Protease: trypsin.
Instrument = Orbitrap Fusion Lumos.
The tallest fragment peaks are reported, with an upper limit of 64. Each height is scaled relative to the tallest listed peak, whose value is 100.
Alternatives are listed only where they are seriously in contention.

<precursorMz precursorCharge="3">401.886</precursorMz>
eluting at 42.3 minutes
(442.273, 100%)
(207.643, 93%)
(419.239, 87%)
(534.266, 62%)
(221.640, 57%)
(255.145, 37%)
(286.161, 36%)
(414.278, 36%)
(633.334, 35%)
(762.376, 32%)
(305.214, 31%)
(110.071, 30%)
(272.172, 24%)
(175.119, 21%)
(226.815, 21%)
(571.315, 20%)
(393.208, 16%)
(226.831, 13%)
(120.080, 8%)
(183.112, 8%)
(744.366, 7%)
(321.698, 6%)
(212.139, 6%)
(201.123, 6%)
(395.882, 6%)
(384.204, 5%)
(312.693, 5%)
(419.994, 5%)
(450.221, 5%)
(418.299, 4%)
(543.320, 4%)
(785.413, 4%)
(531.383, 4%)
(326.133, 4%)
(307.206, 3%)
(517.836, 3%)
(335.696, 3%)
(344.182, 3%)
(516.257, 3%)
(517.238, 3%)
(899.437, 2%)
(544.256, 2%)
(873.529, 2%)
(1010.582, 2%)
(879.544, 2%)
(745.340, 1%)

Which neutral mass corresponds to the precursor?
1202.636 Da, calculated as (m/z − 1.00728) × 3.

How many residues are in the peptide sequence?
7 residues long.

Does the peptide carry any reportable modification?
Yes, it carries a TMTpro tag on the N-terminus.

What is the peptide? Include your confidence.
(tmtpro)-HEVDFPR - 99%

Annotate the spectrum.
442.273 is b1 | 419.239 is y3 | 534.266 is y4 | 221.640 is b1++ | 255.145 is y2-NH3 | 286.161 is b2++ | 414.278 is a1 | 633.334 is y5 | 762.376 is y6 | 305.214 is intact tag | 110.071 is immonium H | 272.172 is y2 | 175.119 is y1 | 571.315 is b2 | 393.208 is b4++ | 120.080 is immonium F | 744.366 is y6-H2O | 395.882 is precursor-H2O+++ | 384.204 is b4-H2O++ | 543.320 is a2 | 785.413 is b4 | 335.696 is b3++ | 516.257 is y4-H2O | 517.238 is y4-NH3

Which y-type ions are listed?
y1, y2, y3, y4, y5 and y6.

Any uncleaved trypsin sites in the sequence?
No.

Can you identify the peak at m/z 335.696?
The peak at m/z 335.696 is assigned to b3++, which represents the first 3 residues (HEV), charge 2+.